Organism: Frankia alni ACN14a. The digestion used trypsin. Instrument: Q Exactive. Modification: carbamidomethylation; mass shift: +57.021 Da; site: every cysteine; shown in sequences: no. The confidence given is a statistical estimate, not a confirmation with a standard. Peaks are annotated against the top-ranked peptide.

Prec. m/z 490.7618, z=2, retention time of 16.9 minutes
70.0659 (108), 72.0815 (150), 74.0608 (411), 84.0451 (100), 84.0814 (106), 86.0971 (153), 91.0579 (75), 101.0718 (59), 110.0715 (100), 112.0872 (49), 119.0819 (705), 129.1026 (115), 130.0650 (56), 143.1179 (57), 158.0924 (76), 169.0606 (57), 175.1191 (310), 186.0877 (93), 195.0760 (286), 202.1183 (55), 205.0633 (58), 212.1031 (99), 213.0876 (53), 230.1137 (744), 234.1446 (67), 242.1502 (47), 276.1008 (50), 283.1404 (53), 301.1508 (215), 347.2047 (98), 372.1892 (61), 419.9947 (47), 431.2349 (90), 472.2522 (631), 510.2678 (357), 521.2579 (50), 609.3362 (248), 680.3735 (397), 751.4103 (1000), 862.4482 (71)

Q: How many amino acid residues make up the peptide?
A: Peptide length = 9 residues.

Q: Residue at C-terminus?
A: Arginine, written R.

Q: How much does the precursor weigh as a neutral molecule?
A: 979.509 Da, obtained as 2 × (m/z − 1.00728).

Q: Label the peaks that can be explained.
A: imm V at 72.0815; a1 at 74.0608; imm Q-NH3 at 84.0451; imm Q at 101.0718; imm R-NH3 at 112.0872; y1-NH3 at 158.0924; y1 at 175.1191; a2 at 202.1183; b2-H2O at 212.1031; b2-NH3 at 213.0876; b2 at 230.1137; int AAV at 242.1502; b3-H2O at 283.1404; b3 at 301.1508; y3 at 347.2047; b4 at 372.1892; y8-H2O++ at 431.2349; y4 at 510.2678; y5 at 609.3362; y6 at 680.3735; y7 at 751.4103; y8-NH3 at 862.4482

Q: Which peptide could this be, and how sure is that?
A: {"TQAAVYATR": 0.99}

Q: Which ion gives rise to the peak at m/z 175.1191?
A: You are looking at y1 at m/z 175.1191, which corresponds to the last residue (R), charge 1+.

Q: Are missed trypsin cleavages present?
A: No, none.

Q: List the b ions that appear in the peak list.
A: b2, b3 and b4.

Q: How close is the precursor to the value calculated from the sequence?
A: Calculated m/z: 490.7616; error: +0.4 ppm.